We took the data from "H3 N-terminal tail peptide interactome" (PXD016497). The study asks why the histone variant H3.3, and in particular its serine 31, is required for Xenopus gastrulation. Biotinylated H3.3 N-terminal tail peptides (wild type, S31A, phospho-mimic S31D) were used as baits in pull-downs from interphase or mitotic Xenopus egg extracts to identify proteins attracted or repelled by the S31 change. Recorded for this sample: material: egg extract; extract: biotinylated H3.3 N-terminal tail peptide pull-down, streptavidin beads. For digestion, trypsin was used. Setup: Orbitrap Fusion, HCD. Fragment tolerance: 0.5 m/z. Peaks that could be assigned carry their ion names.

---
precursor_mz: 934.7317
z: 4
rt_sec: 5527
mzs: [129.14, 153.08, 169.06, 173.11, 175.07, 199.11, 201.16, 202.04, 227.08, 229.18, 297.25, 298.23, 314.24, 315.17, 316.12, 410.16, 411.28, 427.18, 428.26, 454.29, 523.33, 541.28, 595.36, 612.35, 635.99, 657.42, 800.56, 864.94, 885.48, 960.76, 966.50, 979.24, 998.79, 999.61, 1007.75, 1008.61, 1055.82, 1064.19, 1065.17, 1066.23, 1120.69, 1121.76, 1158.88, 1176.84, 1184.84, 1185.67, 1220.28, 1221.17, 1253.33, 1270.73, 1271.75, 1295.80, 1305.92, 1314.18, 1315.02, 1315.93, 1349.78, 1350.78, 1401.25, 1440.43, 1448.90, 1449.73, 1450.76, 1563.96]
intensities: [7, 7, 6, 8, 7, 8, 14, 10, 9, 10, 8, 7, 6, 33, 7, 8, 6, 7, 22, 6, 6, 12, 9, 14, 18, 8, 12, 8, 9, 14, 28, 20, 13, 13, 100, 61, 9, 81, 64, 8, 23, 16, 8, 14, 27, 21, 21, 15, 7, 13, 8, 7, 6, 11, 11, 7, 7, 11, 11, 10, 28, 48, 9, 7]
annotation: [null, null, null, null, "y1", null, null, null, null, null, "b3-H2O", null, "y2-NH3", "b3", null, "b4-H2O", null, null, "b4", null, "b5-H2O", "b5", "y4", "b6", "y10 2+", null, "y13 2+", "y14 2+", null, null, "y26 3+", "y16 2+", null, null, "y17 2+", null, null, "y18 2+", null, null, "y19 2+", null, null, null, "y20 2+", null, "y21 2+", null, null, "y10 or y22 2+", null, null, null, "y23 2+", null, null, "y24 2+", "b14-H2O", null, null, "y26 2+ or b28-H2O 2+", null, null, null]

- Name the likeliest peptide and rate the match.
  NSLLLAPMPTASTAQILGNNESIEPYTSNIYTRR, 0.99

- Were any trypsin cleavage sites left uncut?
  The sequence shows 1: after R33.